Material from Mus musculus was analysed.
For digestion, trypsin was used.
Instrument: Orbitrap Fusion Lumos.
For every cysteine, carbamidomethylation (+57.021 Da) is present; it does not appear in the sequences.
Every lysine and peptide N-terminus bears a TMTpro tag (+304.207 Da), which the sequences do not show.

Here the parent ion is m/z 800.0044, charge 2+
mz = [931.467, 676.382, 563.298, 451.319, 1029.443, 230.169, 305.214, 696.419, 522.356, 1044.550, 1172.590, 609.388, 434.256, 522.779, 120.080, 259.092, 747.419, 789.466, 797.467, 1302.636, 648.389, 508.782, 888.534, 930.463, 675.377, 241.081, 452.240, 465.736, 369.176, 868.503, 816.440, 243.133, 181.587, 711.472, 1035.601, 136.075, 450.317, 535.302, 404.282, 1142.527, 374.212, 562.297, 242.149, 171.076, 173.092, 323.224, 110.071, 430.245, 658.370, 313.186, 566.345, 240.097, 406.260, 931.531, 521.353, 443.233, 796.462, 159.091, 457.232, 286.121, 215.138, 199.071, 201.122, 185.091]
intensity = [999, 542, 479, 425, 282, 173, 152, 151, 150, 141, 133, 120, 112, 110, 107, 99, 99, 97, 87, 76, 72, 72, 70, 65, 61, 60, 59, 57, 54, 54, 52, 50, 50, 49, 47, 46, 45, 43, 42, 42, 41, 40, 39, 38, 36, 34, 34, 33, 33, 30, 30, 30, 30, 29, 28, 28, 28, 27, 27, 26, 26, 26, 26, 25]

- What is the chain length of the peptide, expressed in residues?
  Length: 8 residues.

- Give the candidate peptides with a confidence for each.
  * EEILVFIK, probability 99%

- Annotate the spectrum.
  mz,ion
120.080,Imm-F
305.214,intact tag
406.260,a1
434.256,b1
451.319,y1
535.302,a2
563.298,b2
648.389,a3
658.370,b3-H2O
676.382,b3
711.472,y3
789.466,b4
888.534,b5
1035.601,b6

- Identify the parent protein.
  Geranylgeranyl transferase type-2 subunit beta (Rabggtb, P53612), residues 77 to 84.

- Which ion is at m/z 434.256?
  m/z: 434.256 | Ion: b1 | Description: the first residue (E), charge 1+

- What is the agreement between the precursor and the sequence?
  With a calculated m/z of 800.0043, the error comes to +0.1 ppm.

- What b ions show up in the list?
  b1, b2, b3, b4, b5 and b6.